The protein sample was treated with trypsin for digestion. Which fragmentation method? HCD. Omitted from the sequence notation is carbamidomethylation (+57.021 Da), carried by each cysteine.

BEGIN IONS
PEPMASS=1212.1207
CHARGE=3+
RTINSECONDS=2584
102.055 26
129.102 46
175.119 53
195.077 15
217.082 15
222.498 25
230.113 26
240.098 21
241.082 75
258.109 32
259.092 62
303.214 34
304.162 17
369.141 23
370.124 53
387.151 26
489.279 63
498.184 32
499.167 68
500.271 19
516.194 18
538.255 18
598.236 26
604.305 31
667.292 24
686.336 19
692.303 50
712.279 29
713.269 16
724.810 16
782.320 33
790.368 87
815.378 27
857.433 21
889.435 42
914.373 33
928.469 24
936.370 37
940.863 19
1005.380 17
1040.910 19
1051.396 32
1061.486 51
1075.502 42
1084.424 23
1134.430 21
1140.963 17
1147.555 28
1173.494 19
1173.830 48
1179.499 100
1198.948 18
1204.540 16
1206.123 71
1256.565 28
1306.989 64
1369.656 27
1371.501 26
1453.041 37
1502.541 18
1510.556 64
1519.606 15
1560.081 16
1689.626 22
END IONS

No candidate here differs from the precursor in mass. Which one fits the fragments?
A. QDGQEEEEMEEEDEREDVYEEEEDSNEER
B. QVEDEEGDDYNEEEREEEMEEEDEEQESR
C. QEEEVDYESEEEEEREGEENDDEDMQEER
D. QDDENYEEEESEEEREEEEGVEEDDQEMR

C, i.e. QEEEVDYESEEEEEREGEENDDEDMQEER.

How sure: 99%
Marked peaks: 102.055 [imm E], 175.119 [y1+], 217.082 [internal ES], 230.113 [a2+], 240.098 [b2-H2O+], 241.082 [b2-NH3+], 258.109 [b2+], 259.092 [internal EE], 304.162 [y2+], 369.141 [b3-H2O+], 370.124 [b3-NH3+], 387.151 [b3+], 498.184 [b4-H2O+], 499.167 [b4-NH3+], 516.194 [b4+], 598.236 [b5-NH3+], 692.303 [y5+], 712.279 [b6-H2O+], 713.269 [b6-NH3+], 936.370 [y7+], 940.863 [y15++], 1005.380 [y16++], 1051.396 [y8+], 1134.430 [y18++], 1198.948 [y19++], 1206.123 [precursor-H2O+++], 1306.989 [y21++], 1371.501 [y22++], 1453.041 [y23++], 1510.556 [y24++], 1560.081 [y25++]